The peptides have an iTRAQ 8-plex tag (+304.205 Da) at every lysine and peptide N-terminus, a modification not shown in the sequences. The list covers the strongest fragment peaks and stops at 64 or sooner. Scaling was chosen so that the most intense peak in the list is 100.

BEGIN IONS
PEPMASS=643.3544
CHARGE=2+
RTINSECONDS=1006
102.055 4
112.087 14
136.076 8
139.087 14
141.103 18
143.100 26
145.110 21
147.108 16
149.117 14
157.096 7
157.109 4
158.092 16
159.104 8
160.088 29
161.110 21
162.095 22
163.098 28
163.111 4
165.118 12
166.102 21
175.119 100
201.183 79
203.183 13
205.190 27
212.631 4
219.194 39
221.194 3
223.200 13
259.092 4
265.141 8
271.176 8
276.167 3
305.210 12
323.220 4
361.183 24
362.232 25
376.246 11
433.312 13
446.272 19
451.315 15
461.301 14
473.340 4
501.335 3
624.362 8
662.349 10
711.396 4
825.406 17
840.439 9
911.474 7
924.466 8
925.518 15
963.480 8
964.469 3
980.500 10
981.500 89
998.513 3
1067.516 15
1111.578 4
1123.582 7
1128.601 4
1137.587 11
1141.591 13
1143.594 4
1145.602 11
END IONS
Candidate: GVYSEASLR (secure)
PTMs: only the fixed ones
Elemental formula: C49[13C]7H92N15[15N]O18
Mass error: -3.0 ppm
Explained intensity: 31%
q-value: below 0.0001
Neutral mass: 1284.694 Da
Stretches of unproven order: none
Identified fragments:
immonium E 102.055
immonium R-NH3 112.087
immonium Y 136.076
y1-H2O 157.109
y1-NH3 158.092
y1 175.119
y2-NH3 271.176
intact tag 305.210
b1 362.232
a2 433.312
y4 446.272
b2 461.301
b3 624.362
y6 662.349
b4 711.396
y7 825.406
b5 840.439
b6 911.474
y8 924.466
b7-H2O 980.500
b7 998.513
b8 1111.578

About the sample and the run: The biological material was derived from Acanthochromis polyacanthus. The sample: material: whole brain; time: juvenile, 5 weeks old; extract: protein, tryptic peptides, SCX fractionated; mixed channels: control and elevated CO2 (short-term, long-term, inter-generational) for sensitive and tolerant parental phenotypes. The protease used was trypsin. Analysis was carried out on Q Exactive HF.